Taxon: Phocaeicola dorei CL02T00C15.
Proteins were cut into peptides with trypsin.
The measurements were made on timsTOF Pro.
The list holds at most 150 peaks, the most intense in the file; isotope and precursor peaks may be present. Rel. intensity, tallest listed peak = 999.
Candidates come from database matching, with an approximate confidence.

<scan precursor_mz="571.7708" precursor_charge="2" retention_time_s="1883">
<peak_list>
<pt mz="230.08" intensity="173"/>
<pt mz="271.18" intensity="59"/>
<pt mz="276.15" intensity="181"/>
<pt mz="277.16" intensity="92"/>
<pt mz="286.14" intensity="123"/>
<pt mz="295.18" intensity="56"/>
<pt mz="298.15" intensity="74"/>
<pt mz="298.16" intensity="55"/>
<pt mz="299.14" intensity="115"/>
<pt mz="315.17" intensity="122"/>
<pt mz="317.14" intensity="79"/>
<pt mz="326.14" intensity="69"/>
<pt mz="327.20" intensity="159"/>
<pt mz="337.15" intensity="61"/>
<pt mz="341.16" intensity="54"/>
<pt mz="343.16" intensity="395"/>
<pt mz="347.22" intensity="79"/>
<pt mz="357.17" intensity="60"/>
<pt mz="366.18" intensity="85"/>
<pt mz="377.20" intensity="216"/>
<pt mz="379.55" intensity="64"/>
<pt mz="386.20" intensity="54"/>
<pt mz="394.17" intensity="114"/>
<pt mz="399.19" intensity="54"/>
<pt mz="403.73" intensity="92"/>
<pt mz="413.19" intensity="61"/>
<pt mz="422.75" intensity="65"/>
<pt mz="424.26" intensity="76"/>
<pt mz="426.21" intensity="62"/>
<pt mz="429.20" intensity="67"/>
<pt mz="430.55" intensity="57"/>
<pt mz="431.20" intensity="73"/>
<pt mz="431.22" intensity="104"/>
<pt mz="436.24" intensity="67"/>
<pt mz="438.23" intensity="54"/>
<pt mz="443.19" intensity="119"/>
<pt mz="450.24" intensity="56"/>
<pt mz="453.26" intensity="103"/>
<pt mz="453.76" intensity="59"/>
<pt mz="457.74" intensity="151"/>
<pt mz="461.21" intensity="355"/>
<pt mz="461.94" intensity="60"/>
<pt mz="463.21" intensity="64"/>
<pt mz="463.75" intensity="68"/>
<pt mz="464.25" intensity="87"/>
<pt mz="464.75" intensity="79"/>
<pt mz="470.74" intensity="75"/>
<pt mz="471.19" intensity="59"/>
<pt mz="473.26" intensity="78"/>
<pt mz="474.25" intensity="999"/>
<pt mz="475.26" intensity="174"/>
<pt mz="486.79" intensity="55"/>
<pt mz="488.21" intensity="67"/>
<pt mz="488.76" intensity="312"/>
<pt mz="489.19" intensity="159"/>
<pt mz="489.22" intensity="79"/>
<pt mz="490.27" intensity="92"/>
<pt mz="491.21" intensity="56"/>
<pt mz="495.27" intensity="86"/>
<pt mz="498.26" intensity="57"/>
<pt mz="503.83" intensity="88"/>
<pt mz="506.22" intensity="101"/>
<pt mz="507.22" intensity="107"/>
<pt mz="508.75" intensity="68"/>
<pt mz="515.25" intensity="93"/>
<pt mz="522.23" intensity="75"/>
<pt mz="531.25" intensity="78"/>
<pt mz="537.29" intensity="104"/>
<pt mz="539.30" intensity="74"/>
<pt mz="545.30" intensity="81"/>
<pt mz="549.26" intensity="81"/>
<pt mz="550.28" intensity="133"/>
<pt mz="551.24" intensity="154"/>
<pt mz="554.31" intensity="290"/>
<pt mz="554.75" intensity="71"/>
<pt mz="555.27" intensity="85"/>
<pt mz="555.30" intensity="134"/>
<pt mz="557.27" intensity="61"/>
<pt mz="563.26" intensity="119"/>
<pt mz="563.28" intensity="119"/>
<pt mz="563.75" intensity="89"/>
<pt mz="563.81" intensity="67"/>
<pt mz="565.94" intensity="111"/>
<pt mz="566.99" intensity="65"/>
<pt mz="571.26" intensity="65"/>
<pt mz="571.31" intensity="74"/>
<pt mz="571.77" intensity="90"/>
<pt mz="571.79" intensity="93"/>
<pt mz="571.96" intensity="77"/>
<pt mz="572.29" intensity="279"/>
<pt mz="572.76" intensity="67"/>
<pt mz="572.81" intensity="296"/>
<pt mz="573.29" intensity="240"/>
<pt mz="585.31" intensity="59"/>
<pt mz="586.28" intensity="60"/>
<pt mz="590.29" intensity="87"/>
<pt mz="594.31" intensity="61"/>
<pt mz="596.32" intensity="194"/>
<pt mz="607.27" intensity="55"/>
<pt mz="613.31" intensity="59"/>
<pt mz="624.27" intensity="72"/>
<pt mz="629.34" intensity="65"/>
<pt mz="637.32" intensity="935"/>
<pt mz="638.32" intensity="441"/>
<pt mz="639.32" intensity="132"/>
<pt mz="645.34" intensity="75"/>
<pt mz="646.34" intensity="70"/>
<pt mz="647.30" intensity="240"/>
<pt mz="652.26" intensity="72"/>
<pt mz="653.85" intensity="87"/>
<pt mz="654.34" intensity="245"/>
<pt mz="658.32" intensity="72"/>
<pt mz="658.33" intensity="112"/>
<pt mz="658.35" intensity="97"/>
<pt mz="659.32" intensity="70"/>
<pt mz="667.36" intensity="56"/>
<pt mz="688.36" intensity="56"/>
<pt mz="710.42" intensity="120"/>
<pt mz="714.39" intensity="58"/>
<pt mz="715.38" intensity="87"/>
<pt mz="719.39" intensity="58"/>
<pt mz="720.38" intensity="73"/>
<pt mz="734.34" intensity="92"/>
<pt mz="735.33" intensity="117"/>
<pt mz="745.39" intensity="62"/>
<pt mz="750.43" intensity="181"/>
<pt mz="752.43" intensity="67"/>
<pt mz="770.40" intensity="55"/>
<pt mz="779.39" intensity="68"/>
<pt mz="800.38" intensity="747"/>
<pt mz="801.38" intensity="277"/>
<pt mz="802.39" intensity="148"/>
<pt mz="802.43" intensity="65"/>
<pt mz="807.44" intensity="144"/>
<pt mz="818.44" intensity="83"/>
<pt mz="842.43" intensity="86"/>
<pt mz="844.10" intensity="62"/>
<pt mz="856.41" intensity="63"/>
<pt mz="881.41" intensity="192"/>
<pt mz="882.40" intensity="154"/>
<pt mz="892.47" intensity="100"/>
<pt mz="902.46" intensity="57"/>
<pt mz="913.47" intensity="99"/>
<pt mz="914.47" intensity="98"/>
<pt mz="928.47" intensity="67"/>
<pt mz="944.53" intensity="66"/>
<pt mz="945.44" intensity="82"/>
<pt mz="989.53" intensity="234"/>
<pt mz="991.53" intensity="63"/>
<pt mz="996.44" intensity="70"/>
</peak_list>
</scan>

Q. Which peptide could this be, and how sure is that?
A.
- DNLYYPTKE, 99%

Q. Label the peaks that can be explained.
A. 230.08 b2, 276.15 y2, 315.17 a3, 326.14 b3-17, 327.20 internal PTK, 343.16 b3, 377.20 y3, 474.25 y4, 475.26 y4 isotope, 488.21 b4-18, 490.27 internal YPTK, 506.22 b4, 563.26 precursor-17(2+), 571.77 precursor(2+), 637.32 y5, 638.32 y5 isotope, 639.32 y5 2nd isotope, 652.26 b5-17, 800.38 y6, 801.38 y6 isotope, 802.39 y6 2nd isotope, 913.47 y7, 914.47 y7 isotope

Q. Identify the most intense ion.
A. It is y4 at m/z 474.25: the last 4 residues (PTKE), charge 1+.

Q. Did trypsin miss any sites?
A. The chain stayed uncut after K8, which makes 1.